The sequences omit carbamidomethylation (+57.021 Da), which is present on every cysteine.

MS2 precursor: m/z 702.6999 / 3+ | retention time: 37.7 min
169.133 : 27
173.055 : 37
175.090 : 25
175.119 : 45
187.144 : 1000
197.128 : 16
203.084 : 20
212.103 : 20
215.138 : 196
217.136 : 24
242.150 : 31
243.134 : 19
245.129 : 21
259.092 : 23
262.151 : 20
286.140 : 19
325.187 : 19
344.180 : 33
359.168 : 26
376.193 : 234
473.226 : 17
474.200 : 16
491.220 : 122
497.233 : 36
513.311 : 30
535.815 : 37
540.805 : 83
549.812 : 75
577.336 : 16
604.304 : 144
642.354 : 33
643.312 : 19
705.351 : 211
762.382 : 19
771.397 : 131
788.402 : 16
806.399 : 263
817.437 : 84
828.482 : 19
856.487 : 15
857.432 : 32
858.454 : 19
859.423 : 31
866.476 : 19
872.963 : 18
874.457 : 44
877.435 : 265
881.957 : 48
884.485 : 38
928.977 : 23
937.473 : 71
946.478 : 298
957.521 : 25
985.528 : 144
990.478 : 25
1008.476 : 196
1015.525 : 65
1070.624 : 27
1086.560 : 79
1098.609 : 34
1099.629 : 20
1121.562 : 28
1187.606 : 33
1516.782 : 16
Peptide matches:
#1 TIEELRDKIMATTIDNSR - 99%
Calculated mass: 2105.0787 Da; Error: -0.4 ppm; Share of listed intensity explained: 80%; Bonds covered: 14 of 17; Order not fixed by the main ion series: T1-I2, L5-D7
Assigned peaks: 175.119 y1, 262.151 y2, 376.193 y3, 491.220 y4, 604.304 y5, 705.351 y6, 806.399 y7, 877.435 y8, 1008.476 y9, 1121.562 y10, 817.437 y14 2+, 881.957 y15 2+, 946.478 y16 2+, 215.138 b2, 344.180 b3, 473.226 b4, 857.432 b7, 985.528 b8, 1098.609 b9, 549.812 b9 2+, 359.168 y3-NH3, 859.423 y8-H2O, 937.473 y16-H2O 2+, 197.128 b2-H2O, 540.805 b9-H2O 2+, 187.144 a2, 1070.624 a9, 175.090 int MA-CO, 203.084 int MA, 243.134 int IE, 259.092 int EE, 513.311 int LRDK

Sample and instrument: Sample species: Homo sapiens. Proteins were proteolysed with trypsin. Fragmentation: HCD.